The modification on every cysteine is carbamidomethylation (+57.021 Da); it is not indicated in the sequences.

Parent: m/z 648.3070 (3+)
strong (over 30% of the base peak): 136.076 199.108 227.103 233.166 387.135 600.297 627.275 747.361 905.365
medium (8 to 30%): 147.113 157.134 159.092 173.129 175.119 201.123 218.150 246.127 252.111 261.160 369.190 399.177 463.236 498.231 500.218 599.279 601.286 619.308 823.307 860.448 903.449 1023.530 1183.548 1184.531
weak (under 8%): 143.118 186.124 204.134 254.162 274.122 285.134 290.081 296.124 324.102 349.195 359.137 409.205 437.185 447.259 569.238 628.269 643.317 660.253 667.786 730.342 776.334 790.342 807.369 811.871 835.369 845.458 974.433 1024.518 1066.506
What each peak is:
147.113 → y1 +K
218.150 → y2 +A
349.195 → y3 +M
463.236 → y4 +N
600.297 → y5 +H
747.361 → y6 +F
860.448 → y7 +I
1183.548 → y9 +CY
261.160 → b2 +FL
201.123 → y2-17
730.342 → y6-17
233.166 → a2
387.135 → int PEC
399.177 → int FHN
437.185 → int ICY
500.218 → int LPEC
660.253 → int PECIC
136.076 → immonium Y
Best match: FLPECICYIFHNMAK
Reliability: 0.99
PTMs: only the fixed ones
Molecular formula: C89H131N21O22S3
Theoretical neutral mass: 1941.8940 Da
Precursor error: +2.7 ppm
Explained intensity: 49%
Precursor neutral mass: 1941.899 Da

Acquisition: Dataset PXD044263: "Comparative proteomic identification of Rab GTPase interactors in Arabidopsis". Sample: Arabidopsis thaliana. Recorded for this sample: strain: Col-0; material: roots; treatment: naphthyl acetic acid; dose: 5 µM; time: 3 days after treatment (17 days growth); medium: 0.3x Murashige and Skoog, 1% sucrose, liquid; extract: anti-GFP co-immunoprecipitation of crosslinked microsomes. Proteolysis was carried out with trypsin. Spectra from Q Exactive.